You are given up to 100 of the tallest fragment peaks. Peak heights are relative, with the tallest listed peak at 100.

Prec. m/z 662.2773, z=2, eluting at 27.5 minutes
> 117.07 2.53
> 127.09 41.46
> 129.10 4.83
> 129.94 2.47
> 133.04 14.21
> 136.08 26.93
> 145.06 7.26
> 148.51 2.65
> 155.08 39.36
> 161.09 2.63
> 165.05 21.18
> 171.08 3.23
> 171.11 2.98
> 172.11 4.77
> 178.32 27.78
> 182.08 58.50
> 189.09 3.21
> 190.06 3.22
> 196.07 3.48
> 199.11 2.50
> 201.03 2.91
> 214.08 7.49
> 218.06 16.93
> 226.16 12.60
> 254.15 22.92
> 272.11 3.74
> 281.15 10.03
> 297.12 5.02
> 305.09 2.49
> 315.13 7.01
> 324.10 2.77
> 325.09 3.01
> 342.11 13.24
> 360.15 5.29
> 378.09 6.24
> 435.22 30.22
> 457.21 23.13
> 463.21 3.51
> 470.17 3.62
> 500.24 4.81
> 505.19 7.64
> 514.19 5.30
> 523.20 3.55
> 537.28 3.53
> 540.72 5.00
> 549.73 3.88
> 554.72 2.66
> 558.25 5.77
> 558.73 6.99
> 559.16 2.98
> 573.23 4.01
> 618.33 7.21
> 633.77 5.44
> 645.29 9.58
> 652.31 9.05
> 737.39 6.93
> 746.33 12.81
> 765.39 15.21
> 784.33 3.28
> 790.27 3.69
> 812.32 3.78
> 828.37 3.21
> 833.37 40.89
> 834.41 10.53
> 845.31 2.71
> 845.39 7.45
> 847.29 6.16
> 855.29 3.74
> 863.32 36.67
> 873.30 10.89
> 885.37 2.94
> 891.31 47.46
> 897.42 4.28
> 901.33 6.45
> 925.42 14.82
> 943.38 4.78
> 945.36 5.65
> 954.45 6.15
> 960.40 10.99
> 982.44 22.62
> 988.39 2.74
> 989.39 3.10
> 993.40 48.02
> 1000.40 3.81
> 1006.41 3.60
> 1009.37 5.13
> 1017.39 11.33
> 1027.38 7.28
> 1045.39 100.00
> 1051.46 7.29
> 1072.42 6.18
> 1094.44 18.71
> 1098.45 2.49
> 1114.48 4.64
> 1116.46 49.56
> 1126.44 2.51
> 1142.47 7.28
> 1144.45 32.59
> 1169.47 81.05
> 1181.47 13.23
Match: GPPERDLC[+57.0215]GC[+57.0215]Y 0.99
PTMs: carbamidomethylation on C8 and carbamidomethylation on C10 | Chemical formula: C54H82N16O19S2 | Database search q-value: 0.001 | Observed mass: 1322.540 Da | Residues whose order the peaks leave open: none
Matched peaks:
127.09	a2
133.04	immonium C(cam)
136.08	immonium Y
155.08	b2
182.08	y1
324.10	y2-18
342.11	y2
378.09	int C[+57.0215]GC[+57.0215]
463.21	b8^2
537.28	b5
559.16	y4
633.77	y10^2
652.31	b6
737.39	a7
765.39	b7
897.42	a8
925.42	b8
943.38	y7
954.45	a9
982.44	b9
1072.42	y8
1114.48	a10
1142.47	b10
1169.47	y9

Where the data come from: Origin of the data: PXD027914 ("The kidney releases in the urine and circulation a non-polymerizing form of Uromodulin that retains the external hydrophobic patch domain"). This sample is of Homo sapiens origin. Conditions of this sample: method: Orbitrap Fusion Lumos, chymotrypsin digest, EThcD. Proteins were proteolysed with chymotrypsin. For these spectra the fragmentation method was HCD.